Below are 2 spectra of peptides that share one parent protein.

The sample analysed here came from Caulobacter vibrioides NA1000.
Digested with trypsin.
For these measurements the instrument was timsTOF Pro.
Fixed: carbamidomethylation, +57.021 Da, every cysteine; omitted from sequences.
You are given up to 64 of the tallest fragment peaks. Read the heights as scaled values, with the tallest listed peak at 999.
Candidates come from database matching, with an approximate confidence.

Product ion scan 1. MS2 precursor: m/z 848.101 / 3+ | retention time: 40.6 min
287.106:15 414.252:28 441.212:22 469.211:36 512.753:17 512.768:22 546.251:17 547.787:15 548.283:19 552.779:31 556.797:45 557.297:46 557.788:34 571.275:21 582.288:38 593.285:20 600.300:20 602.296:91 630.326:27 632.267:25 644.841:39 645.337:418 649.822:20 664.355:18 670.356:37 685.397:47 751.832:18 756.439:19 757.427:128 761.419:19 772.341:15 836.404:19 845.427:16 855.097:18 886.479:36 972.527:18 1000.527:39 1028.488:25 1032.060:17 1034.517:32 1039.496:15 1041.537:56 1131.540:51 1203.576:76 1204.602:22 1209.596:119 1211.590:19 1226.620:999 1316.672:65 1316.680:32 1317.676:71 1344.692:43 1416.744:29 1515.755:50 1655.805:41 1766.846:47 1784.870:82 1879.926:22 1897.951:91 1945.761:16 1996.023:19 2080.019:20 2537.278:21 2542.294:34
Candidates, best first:
- KVWSALATDCALPENQLPMELR (confidence 0.99)
Ion assignments:
287.106 15 none
414.252 28 b3
441.212 22 none
469.211 36 none
512.753 17 none
512.768 22 none
546.251 17 none
547.787 15 none
548.283 19 y4
552.779 31 none
556.797 45 none
557.297 46 none
557.788 34 none
571.275 21 none
582.288 38 int(PENQL)
593.285 20 b11-H2O^2
600.300 20 none
602.296 91 b11^2
630.326 27 none
632.267 25 none
644.841 39 none
645.337 418 y5
649.822 20 b12-H2O^2
664.355 18 none
670.356 37 y11^2
685.397 47 b6
751.832 18 none
756.439 19 b7
757.427 128 none
761.419 19 none
772.341 15 none
836.404 19 none
845.427 16 none
855.097 18 none
886.479 36 y7
972.527 18 b9
1000.527 39 y8
1028.488 25 none
1032.060 17 none
1034.517 32 none
1039.496 15 none
1041.537 56 none
1131.540 51 none
1203.576 76 b11
1204.602 22 none
1209.596 119 y10-NH3
1211.590 19 none
1226.620 999 y10
1316.672 65 b12
1316.680 32 none
1317.676 71 b12 isotope
1344.692 43 none
1416.744 29 none
1515.755 50 none
1655.805 41 none
1766.846 47 b16-H2O
1784.870 82 b16
1879.926 22 b17-H2O
1897.951 91 b17
1945.761 16 none
1996.023 19 none
2080.019 20 none
2537.278 21 none
2542.294 34 precursor

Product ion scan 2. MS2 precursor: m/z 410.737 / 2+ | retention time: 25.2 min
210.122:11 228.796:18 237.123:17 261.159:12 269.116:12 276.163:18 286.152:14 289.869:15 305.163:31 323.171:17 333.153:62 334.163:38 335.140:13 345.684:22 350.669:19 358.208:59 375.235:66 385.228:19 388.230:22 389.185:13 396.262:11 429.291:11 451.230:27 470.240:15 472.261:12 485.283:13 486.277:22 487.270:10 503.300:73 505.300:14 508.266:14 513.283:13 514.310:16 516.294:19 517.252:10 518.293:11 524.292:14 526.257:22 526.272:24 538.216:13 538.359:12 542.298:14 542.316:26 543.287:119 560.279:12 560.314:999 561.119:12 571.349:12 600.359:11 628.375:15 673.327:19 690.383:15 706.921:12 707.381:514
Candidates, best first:
- LFGQVTR (confidence 0.99)
Ion assignments:
210.122 11 none
228.796 18 none
237.123 17 none
261.159 12 b2
269.116 12 none
276.163 18 y2
286.152 14 none
289.869 15 none
305.163 31 none
323.171 17 none
333.153 62 int(FGQ)
334.163 38 none
335.140 13 none
345.684 22 y6-NH3^2
350.669 19 none
358.208 59 y3-NH3
375.235 66 y3
385.228 19 none
388.230 22 none
389.185 13 none
396.262 11 none
429.291 11 none
451.230 27 none
470.240 15 none
472.261 12 none
485.283 13 y4-H2O
486.277 22 none
487.270 10 none
503.300 73 y4
505.300 14 none
508.266 14 none
513.283 13 none
514.310 16 none
516.294 19 none
517.252 10 none
518.293 11 none
524.292 14 none
526.257 22 none
526.272 24 none
538.216 13 none
538.359 12 none
542.298 14 y5-H2O
542.316 26 none
543.287 119 y5-NH3
560.279 12 none
560.314 999 y5
561.119 12 none
571.349 12 none
600.359 11 none
628.375 15 none
673.327 19 none
690.383 15 none
706.921 12 none
707.381 514 y6

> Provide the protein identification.
Protein FlaF (flaF, P21295).

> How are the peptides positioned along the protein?
LFGQVTR (5-11), KVWSALATDCALPENQLPMELR (36-57).

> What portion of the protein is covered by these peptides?
29 out of 102 residues (28%).